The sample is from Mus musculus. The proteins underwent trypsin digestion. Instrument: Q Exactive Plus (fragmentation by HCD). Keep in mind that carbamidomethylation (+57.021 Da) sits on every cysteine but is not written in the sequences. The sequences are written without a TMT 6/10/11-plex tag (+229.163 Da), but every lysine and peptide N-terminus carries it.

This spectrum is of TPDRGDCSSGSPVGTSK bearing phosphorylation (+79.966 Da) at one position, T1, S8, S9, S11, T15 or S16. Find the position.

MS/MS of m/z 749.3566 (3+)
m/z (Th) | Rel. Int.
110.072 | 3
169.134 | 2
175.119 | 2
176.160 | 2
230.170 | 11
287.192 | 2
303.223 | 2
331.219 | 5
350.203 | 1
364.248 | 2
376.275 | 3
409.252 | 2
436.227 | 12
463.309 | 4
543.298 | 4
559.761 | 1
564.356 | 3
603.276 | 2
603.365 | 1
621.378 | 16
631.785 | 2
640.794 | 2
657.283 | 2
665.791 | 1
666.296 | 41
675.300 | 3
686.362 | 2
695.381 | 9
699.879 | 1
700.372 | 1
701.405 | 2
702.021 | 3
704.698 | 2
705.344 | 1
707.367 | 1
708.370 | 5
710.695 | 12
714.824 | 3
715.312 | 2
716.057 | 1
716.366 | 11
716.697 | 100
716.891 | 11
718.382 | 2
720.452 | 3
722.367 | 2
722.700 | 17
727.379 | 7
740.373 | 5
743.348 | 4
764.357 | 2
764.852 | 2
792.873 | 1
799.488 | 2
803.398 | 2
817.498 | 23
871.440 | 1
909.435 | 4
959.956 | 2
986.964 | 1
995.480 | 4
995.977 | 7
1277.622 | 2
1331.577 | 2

Answer: S11 (TPDRGDCSSGS(ph)PVGTSK). There is a fit between b9^2 at 603.276 and b10^2 at 631.785 and S11, and none between b9^2 at 603.276 and b10^2 at 631.785 and S9. The assignment to S11 agrees with b8^2 at 559.761, b9^2 at 603.276 and b10^2 at 631.785, while the assignment to S8 does not. Checked against y3 at 564.356, y4 at 621.378 and y6 at 817.498: S11 fits, no fit for T15.

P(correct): 99%
Annotation: 376.275 -> y1 | 463.309 -> y2 | 564.356 -> y3 | 621.378 -> y4 | 720.452 -> y5 | 817.498 -> y6 | 409.252 -> y6^2 | 331.219 -> b1 | 543.298 -> b3 | 350.203 -> b4^2 | 871.440 -> b6 | 436.227 -> b6^2 | 559.761 -> b8^2 | 603.276 -> b9^2 | 631.785 -> b10^2 | 603.365 -> y4-H2O | 799.488 -> y6-H2O | 803.398 -> y14-H3PO4^2 | 909.435 -> y16-H3PO4^2 | 1331.577 -> b11-H3PO4 | 666.296 -> b11-H3PO4^2 | 714.824 -> b12-H3PO4^2 | 764.357 -> b13-H3PO4^2 | 792.873 -> b14-H3PO4^2 | 303.223 -> a1 | 716.697 -> prec-H3PO4^3 | 743.348 -> prec-H2O^3 | 230.170 -> cleaved tag